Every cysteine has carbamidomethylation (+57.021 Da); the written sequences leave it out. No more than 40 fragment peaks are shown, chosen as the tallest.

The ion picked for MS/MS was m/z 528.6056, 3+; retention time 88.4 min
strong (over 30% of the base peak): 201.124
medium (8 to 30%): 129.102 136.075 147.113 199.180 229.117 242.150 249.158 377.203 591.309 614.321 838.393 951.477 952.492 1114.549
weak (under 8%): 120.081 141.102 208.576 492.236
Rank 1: DLGALYLSMKDTEK
Confidence: 0.99
Not ruled out: none in contention
Calculated mass: 1582.7913 Da
Error: +2.3 ppm
Intensity explained: 81%
Backbone bonds with an ion: 8 of 13
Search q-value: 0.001
Protein: Pleckstrin (PLEK, P08567)
Taxon: Homo sapiens
Stretches of unproven order: D1-L2, G3-A4, S8-K10, T12-E13
Interpreted peaks: 129.102 is y1-H2O, 136.075 is Imm-Y, 147.113 is y1, 201.124 is a2, 229.117 is b2, 242.150 is int LGA, 377.203 is y3, 492.236 is y4, 614.321 is y10²⁺, 838.393 is y7, 951.477 is y8, 1114.549 is y9

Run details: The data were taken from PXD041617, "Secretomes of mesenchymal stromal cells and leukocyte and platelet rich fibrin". The sample under study is from Homo sapiens. Sample details: material: L-PRF conditioned medium; extract: conditioned medium, 3 kDa ultrafiltration. The protease here was trypsin. Instrument = LTQ Orbitrap Elite; fragmentation = HCD.